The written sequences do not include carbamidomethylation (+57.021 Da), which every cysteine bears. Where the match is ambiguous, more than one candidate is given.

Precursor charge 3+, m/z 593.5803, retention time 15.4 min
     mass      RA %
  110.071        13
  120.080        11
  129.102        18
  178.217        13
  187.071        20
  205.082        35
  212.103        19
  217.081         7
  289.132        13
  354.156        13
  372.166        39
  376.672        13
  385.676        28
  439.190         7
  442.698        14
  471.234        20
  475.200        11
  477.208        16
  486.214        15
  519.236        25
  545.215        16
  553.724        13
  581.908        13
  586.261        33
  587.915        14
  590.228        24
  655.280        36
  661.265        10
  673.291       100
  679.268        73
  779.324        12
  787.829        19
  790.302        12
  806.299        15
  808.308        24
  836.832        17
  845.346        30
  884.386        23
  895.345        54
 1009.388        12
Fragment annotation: 205.08 is y2, 519.24 is y5, 679.27 is y6, 808.31 is y7, 895.35 is y8, 1009.39 is y9, 553.72 is y10^2, 372.17 is b3, 471.23 is b4, 586.26 is b5, 673.29 is b6, 385.68 is b7^2, 884.39 is b8, 442.70 is b8^2, 486.21 is b9^2, 787.83 is b14^2, 845.35 is b15^2, 187.07 is y2-H2O, 661.27 is y6-H2O, 790.30 is y7-H2O, 545.22 is y10-NH3^2, 354.16 is b3-H2O, 655.28 is b6-H2O, 376.67 is b7-H2O^2, 477.21 is b9-H2O^2, 836.83 is b15-NH3^2, 212.10 is int. PN, 217.08 is int. SE, 289.13 is int. CK, 439.19 is int. SHVD, 475.20 is int. ECKG, 110.07 is imm(H), 120.08 is imm(F)
First choice: FSHVDSPNSECKGEDA
Reliability: 0.99
Not ruled out: none
Modified residues: only the fixed ones; Formula: C72H107N21O30S; Precursor error: -1.3 ppm; Share of listed intensity explained: 88%; Cleavages seen: 11 of 15; Specificity: one end was not made by the enzyme

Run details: Sample conditions: run type: standard; material: synthetic tryptic peptide pool. Setup: Orbitrap Fusion ETD, HCD. Source: synthetic peptides.